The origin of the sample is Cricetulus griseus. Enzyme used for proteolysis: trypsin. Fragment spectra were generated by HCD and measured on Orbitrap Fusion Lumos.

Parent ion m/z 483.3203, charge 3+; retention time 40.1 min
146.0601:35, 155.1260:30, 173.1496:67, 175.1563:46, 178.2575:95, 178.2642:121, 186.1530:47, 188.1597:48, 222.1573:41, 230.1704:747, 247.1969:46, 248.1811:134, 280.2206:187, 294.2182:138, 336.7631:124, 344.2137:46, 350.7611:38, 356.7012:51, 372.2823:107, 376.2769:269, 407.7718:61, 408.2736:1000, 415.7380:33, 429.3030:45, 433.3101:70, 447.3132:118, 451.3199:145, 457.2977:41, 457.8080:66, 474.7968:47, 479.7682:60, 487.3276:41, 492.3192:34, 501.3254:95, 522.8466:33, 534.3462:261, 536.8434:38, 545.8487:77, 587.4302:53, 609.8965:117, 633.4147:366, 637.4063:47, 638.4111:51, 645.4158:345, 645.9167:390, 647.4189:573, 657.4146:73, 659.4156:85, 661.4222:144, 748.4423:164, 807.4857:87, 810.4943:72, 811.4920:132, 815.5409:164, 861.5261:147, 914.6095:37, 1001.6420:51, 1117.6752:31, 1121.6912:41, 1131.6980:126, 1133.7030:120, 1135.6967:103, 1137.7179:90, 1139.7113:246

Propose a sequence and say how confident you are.
(tmt)-K(tmt)IDVSAK(tmt)
Est. probability: 0.99
Alternative assignments: none

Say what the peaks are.
m/z 408.2736: b(3)++
m/z 230.1704: tag ion
m/z 633.4147: y(4)
m/z 376.2769: y(1)
m/z 534.3462: y(3)
m/z 815.5409: b(3)
m/z 748.4423: y(5)
m/z 861.5261: y(6)
m/z 294.2182: b(1)++
m/z 447.3132: y(2)
m/z 501.3254: b(5)++
m/z 457.8080: b(4)++
m/z 587.4302: b(1)
m/z 1001.6420: b(5)
m/z 429.3030: y(2)-H2O
m/z 350.7611: b(2)++
m/z 536.8434: b(6)++
m/z 914.6095: b(4)
m/z 492.3192: b(5)-H2O++